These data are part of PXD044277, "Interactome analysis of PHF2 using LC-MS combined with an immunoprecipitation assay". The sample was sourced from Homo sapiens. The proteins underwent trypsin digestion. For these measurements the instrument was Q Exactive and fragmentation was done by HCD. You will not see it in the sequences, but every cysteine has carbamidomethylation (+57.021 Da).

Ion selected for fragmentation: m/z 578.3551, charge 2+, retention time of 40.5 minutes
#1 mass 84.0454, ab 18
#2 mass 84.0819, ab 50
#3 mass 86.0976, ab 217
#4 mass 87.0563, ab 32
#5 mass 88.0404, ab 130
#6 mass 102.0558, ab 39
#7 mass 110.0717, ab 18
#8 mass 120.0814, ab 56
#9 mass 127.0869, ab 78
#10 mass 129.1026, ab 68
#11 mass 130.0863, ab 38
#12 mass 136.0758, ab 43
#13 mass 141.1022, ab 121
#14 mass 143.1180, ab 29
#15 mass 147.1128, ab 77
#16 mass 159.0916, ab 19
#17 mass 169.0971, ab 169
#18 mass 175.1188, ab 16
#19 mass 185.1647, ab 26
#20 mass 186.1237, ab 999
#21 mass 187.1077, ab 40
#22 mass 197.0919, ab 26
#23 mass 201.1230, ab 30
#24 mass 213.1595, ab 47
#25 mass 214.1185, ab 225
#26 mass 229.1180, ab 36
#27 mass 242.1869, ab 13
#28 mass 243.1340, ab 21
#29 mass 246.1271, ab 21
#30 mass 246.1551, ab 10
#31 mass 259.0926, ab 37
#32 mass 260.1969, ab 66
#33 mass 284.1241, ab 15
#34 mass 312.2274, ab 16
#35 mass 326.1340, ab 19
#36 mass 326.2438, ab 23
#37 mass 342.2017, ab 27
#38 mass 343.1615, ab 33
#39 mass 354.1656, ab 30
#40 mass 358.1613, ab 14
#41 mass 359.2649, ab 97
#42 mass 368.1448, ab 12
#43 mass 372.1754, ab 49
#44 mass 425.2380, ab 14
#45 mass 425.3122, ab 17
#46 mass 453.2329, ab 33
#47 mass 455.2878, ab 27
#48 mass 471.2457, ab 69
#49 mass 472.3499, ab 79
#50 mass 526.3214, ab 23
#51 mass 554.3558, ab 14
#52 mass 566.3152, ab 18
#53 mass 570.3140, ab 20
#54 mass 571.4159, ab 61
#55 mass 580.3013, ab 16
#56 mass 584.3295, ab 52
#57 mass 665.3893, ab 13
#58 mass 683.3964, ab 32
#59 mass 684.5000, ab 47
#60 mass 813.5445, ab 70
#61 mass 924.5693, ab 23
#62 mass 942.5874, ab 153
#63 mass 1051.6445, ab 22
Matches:
1) NVEELVIVLK | high, 99%
Mods: none
Precursor error: +4.0 ppm
Backbone bonds with an ion: 8 of 9
Protein match: Coatomer subunit beta (COPB1, P53618)
Protein positions: 352-361
Organism: Homo sapiens
Observed mass: 1154.696 Da
Fragment matches:
#1 mass 84.0454, ab 18, label imm(E-18)
#2 mass 84.0819, ab 50, label imm(K-17)
#3 mass 86.0976, ab 217, label imm(L/I)
#4 mass 87.0563, ab 32, label a1
#5 mass 88.0404, ab 130, label unassigned
#6 mass 102.0558, ab 39, label imm(E)
#7 mass 110.0717, ab 18, label unassigned
#8 mass 120.0814, ab 56, label unassigned
#9 mass 127.0869, ab 78, label unassigned
#10 mass 129.1026, ab 68, label y1-18
#11 mass 130.0863, ab 38, label y1-17
#12 mass 136.0758, ab 43, label unassigned
#13 mass 141.1022, ab 121, label unassigned
#14 mass 143.1180, ab 29, label unassigned
#15 mass 147.1128, ab 77, label y1
#16 mass 159.0916, ab 19, label unassigned
#17 mass 169.0971, ab 169, label unassigned
#18 mass 175.1188, ab 16, label unassigned
#19 mass 185.1647, ab 26, label internal-LV-28
#20 mass 186.1237, ab 999, label a2
#21 mass 187.1077, ab 40, label unassigned
#22 mass 197.0919, ab 26, label b2-17
#23 mass 201.1230, ab 30, label internal-VE-28
#24 mass 213.1595, ab 47, label internal-LV
#25 mass 214.1185, ab 225, label b2
#26 mass 229.1180, ab 36, label internal-VE
#27 mass 242.1869, ab 13, label y2-18
#28 mass 243.1340, ab 21, label internal-EL
#29 mass 246.1271, ab 21, label unassigned
#30 mass 246.1551, ab 10, label unassigned
#31 mass 259.0926, ab 37, label internal-EE
#32 mass 260.1969, ab 66, label y2
#33 mass 284.1241, ab 15, label unassigned
#34 mass 312.2274, ab 16, label internal-VIV
#35 mass 326.1340, ab 19, label b3-17
#36 mass 326.2438, ab 23, label internal-LVI
#37 mass 342.2017, ab 27, label internal-ELV
#38 mass 343.1615, ab 33, label b3
#39 mass 354.1656, ab 30, label internal-EEL-18
#40 mass 358.1613, ab 14, label internal-VEE
#41 mass 359.2649, ab 97, label y3
#42 mass 368.1448, ab 12, label unassigned
#43 mass 372.1754, ab 49, label internal-EEL
#44 mass 425.2380, ab 14, label unassigned
#45 mass 425.3122, ab 17, label internal-LVIV
#46 mass 453.2329, ab 33, label unassigned
#47 mass 455.2878, ab 27, label internal-ELVI
#48 mass 471.2457, ab 69, label internal-VEEL
#49 mass 472.3499, ab 79, label y4
#50 mass 526.3214, ab 23, label unassigned
#51 mass 554.3558, ab 14, label unassigned
#52 mass 566.3152, ab 18, label unassigned
#53 mass 570.3140, ab 20, label unassigned
#54 mass 571.4159, ab 61, label y5
#55 mass 580.3013, ab 16, label unassigned
#56 mass 584.3295, ab 52, label unassigned
#57 mass 665.3893, ab 13, label unassigned
#58 mass 683.3964, ab 32, label unassigned
#59 mass 684.5000, ab 47, label y6
#60 mass 813.5445, ab 70, label y7
#61 mass 924.5693, ab 23, label y8-18
#62 mass 942.5874, ab 153, label y8
#63 mass 1051.6445, ab 22, label unassigned